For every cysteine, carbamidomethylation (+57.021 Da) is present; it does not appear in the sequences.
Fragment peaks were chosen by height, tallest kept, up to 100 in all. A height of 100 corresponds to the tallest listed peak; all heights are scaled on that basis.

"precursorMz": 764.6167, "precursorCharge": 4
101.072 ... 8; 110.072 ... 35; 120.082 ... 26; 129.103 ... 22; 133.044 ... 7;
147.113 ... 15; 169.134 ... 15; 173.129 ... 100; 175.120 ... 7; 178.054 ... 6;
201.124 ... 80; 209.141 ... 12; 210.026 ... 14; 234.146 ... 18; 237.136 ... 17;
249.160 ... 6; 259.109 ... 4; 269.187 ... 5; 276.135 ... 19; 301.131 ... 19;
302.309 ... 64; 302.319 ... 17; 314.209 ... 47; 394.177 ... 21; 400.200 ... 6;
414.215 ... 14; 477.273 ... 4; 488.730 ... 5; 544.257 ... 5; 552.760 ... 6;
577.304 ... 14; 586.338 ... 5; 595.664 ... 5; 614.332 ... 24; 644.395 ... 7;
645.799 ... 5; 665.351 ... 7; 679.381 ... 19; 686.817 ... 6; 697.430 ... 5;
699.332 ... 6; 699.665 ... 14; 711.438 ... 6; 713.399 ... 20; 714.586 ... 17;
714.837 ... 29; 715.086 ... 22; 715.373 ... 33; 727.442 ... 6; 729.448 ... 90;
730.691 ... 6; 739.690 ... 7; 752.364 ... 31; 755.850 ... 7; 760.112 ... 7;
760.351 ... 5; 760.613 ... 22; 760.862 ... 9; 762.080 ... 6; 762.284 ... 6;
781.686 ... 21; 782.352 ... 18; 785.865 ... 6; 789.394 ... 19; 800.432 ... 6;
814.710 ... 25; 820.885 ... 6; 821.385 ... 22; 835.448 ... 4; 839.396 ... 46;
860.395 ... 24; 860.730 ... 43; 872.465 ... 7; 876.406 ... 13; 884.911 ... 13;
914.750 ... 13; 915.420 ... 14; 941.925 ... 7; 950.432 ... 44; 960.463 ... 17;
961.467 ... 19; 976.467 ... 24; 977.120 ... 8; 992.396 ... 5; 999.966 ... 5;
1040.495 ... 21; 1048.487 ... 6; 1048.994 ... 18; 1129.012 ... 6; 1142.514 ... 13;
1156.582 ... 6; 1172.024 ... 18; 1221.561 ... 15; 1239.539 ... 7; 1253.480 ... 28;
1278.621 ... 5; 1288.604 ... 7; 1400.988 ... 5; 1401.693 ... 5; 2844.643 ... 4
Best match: TVLYHVSCPVMQAGRHDQHSGSTICSK
ID confidence: confident, 99%
Mods: only the fixed ones
Formula: C127H203N41O41S3
Calculated monoisotopic mass: 3054.4222 Da
Bond coverage: 18 of 26
Observed mass: 3054.438 Da
Order not fixed by the main ion series: T1-V2, A13-D17, G21-I24
Peak identities: y1+ at 147.113; y2+ at 234.146; y3+ at 394.177; y7+ at 752.364; y8+ at 839.396; y9++ at 488.730; y10++ at 552.760; y15++ at 820.885; y16++ at 884.911; y17++ at 950.432; y18++ at 999.966; y19++ at 1048.487; y19+++ at 699.332; y21++ at 1172.024; y21+++ at 781.686; y22++ at 1221.561; y22+++ at 814.710; y23+++ at 860.395; y24+++ at 914.750; y25++++ at 714.586; b2+ at 201.124; b3+ at 314.209; b4+ at 477.273; b5+ at 614.332; b6+ at 713.399; b7+ at 800.432; b8+ at 960.463; b10+ at 1156.582; b18++ at 1040.495; b19+++ at 739.690; y1-H2O+ at 129.103; y8-H2O+ at 821.385; y16-NH3++ at 876.406; y17-NH3++ at 941.925; a2+ at 173.129; a5+ at 586.338; precursor-H2O++++ at 760.112; precursor-NH3++++ at 760.351; internal HV-CO at 209.141; internal HV at 237.136; internal YH at 301.131; internal YHV at 400.200; internal LYH at 414.215; imm(Q) at 101.072; imm(H) at 110.072; imm(C(cam)) at 133.044; y19+++ iso1 at 699.665; y25++++ iso1 at 714.837; y25++++ iso2 at 715.086; y23+++ iso1 at 860.730; b8+ iso1 at 961.467

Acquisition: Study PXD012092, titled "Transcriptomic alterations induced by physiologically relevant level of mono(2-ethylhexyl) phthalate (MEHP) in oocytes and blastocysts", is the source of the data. Sample species: Bos taurus. The sample: material: in vitro matured oocytes (pool of 200). Digestion enzyme: trypsin. The experiment used Q Exactive as its mass spectrometer.